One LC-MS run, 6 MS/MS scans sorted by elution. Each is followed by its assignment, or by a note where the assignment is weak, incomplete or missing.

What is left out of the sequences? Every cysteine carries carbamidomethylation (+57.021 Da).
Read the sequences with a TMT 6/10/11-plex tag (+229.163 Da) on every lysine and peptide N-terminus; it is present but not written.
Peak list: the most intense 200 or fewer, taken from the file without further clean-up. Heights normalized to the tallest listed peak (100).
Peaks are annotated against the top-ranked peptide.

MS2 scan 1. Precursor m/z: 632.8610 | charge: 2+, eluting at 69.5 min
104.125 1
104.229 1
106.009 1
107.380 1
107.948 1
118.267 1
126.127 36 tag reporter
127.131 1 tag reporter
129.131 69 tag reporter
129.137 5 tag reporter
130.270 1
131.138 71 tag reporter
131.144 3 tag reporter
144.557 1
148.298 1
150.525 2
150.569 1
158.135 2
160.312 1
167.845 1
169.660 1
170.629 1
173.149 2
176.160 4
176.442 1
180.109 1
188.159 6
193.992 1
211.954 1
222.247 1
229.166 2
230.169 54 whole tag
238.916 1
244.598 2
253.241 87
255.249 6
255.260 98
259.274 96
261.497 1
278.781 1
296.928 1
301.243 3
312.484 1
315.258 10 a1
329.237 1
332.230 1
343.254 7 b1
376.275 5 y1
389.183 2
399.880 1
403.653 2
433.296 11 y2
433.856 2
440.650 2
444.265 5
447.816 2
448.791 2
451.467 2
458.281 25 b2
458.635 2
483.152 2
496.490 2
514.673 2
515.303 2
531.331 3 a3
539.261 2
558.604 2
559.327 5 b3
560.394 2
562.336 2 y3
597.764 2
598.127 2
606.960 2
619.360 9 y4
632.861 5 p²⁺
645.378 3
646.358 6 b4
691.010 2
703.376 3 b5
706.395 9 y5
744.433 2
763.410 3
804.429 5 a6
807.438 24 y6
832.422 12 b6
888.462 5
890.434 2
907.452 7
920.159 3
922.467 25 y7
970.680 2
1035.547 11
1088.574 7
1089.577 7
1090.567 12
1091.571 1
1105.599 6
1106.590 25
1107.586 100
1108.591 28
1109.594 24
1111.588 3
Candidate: LDTSGEGK
Confidence: 99%
Mods: only the fixed ones; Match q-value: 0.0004; Neutral mass: 1263.707 Da

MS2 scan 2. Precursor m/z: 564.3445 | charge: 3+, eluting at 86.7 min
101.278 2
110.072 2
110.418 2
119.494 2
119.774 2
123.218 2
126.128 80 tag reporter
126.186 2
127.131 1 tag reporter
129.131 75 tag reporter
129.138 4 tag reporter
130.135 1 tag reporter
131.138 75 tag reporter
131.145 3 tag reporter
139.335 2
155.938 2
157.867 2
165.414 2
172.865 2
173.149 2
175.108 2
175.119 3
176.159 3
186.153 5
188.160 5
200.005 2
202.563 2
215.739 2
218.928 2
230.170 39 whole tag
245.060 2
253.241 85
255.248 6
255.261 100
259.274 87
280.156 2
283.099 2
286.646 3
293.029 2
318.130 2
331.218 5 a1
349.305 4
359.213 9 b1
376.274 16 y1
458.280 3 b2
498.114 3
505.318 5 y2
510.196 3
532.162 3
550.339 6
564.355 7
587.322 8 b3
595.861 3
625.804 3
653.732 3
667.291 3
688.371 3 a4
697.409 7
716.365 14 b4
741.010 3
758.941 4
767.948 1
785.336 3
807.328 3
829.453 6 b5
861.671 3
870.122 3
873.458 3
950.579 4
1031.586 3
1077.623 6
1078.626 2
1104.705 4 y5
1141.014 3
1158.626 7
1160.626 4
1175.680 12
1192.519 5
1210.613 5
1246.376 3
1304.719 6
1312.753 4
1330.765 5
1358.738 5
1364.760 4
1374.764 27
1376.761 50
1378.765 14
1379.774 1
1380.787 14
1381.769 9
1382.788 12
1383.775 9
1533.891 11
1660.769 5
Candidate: EVEELKEK
Confidence: 90%
Mods: only the fixed ones; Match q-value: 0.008; Neutral mass: 1690.012 Da

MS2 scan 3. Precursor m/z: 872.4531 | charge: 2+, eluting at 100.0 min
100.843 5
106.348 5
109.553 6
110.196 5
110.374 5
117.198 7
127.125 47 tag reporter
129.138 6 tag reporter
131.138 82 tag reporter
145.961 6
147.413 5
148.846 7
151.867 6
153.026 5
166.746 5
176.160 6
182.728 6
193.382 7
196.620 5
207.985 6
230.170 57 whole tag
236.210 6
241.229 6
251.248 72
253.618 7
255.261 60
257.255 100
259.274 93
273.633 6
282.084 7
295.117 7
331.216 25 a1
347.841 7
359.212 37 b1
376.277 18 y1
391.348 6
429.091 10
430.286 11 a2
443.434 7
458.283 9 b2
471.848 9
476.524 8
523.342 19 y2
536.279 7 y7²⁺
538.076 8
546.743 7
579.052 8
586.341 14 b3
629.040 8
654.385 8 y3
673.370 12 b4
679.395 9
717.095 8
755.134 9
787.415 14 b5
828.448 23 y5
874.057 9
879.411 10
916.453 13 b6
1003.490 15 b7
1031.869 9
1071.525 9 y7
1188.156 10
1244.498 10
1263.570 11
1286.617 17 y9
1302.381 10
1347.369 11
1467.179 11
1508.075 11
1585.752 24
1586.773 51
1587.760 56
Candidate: EVQSNESSMFK
Confidence: 99%
Mods: only the fixed ones; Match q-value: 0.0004; Neutral mass: 1742.892 Da

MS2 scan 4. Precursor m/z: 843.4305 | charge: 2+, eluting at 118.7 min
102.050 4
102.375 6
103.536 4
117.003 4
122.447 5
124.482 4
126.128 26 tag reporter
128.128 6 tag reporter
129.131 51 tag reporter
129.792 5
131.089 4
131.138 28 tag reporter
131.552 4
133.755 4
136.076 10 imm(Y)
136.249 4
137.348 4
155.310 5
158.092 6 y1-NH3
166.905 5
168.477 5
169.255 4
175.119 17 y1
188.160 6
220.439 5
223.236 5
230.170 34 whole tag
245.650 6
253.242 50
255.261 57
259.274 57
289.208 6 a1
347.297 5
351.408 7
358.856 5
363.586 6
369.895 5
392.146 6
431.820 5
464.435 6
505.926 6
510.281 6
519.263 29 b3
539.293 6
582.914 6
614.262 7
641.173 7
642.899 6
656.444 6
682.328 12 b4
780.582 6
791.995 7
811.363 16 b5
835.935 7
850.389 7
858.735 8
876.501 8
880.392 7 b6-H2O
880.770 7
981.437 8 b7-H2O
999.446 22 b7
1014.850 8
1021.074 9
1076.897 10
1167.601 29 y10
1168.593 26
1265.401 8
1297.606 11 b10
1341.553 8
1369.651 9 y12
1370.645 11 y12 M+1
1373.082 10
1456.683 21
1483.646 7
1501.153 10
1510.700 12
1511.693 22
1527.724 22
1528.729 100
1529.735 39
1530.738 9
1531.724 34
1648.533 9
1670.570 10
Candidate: SSDYESTIGQLTR
Confidence: 99%
Mods: only the fixed ones; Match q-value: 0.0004; Neutral mass: 1684.846 Da

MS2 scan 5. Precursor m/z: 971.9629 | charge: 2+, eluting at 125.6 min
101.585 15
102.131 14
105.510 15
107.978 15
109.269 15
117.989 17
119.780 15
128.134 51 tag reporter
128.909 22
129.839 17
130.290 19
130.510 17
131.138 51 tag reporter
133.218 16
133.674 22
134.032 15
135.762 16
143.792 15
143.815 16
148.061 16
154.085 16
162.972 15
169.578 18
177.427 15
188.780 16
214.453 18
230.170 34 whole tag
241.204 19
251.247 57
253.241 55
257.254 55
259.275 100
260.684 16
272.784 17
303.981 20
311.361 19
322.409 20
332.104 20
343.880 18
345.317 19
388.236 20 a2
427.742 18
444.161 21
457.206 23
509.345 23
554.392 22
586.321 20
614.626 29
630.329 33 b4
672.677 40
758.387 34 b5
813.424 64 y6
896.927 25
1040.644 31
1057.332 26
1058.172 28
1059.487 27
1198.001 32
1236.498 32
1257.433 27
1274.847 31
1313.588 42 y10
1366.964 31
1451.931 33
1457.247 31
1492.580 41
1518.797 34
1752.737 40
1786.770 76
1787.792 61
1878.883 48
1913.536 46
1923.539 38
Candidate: GEVDQPCDFNIYTR
Confidence: 60%
Neutral mass: 1941.911 Da

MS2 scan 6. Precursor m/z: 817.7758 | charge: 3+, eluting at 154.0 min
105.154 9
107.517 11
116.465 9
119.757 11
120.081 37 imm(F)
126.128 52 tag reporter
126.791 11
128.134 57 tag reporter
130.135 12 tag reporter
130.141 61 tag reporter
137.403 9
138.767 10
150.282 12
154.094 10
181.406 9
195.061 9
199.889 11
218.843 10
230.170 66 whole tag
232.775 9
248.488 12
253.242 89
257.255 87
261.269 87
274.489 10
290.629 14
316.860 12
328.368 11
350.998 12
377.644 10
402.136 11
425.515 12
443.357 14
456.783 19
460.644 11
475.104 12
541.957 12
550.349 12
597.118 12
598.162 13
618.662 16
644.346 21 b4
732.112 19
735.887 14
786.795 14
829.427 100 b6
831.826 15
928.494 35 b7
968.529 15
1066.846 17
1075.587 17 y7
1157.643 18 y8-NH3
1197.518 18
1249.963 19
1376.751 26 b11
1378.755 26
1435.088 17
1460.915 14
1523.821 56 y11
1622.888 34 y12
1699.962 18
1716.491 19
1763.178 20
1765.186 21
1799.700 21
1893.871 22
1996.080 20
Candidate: IEGDGQVFTTVADLDREK
Confidence: 60%
Neutral mass: 2450.306 Da

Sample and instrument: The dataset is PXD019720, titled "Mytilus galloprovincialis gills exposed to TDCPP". Species sampled: Mytilus galloprovincialis. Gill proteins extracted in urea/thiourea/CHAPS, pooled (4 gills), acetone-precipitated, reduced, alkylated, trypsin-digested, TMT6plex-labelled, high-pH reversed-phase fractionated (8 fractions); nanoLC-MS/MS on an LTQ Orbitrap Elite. The proteins had been digested by trypsin. Instrument for these spectra: LTQ Orbitrap Elite.